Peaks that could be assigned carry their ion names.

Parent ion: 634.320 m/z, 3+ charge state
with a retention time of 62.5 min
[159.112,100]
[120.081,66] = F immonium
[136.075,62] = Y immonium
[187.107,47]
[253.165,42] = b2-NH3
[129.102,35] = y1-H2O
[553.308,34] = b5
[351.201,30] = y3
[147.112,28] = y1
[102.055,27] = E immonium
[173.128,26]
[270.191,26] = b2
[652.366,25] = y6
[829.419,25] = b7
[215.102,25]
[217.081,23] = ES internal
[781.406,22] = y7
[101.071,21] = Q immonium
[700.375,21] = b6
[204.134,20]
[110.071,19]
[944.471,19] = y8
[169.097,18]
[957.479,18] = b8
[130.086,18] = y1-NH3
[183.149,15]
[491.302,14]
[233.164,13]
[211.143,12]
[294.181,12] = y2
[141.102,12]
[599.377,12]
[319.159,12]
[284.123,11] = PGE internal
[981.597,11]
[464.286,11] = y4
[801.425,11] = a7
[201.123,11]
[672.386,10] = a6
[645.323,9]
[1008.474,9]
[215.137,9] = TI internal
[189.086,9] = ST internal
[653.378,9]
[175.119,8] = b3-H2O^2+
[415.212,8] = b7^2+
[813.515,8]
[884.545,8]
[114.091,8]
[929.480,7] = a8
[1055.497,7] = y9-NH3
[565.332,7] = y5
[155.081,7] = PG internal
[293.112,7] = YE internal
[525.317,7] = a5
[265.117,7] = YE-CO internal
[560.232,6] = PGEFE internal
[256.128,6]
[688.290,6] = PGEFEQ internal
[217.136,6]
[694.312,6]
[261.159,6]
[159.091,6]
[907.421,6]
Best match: IRPGEFEQYESTIGFK
Confidence: 99%
Mods: none
Calculated monoisotopic mass: 1899.9367 Da
Explained intensity: 60%
Measured neutral mass: 1899.938 Da

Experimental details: The sample was prepared from Drosophila melanogaster. The peptides come from proteins digested with trypsin. The fragmentation method was HCD, and the measurements were made on Q Exactive.